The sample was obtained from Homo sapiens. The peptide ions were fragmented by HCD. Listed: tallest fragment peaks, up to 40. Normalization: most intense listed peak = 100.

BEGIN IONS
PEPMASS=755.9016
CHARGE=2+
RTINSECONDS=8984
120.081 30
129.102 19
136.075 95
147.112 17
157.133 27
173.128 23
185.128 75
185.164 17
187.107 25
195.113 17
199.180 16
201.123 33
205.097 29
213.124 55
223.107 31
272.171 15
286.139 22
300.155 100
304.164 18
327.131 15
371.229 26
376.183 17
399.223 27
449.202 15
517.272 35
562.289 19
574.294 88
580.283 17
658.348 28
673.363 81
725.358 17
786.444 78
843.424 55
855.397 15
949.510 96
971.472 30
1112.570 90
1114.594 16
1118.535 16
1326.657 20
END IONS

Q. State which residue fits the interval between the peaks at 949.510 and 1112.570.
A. The observed gap, 163.060, agrees with the residue mass of tyrosine (Y), 163.063.

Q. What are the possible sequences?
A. IADVYYIVGGTSPR [high]

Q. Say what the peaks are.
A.
272.17 y2
517.27 y5
574.29 y6
673.36 y7
786.44 y8
949.51 y9
1112.57 y10
1326.66 y12
185.13 b2
300.16 b3
399.22 b4
562.29 b5
157.13 a2
371.23 a4
286.14 internal ADV
327.13 internal YY
449.20 internal ADVY
136.08 immonium Y

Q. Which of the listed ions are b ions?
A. b2, b3, b4 and b5.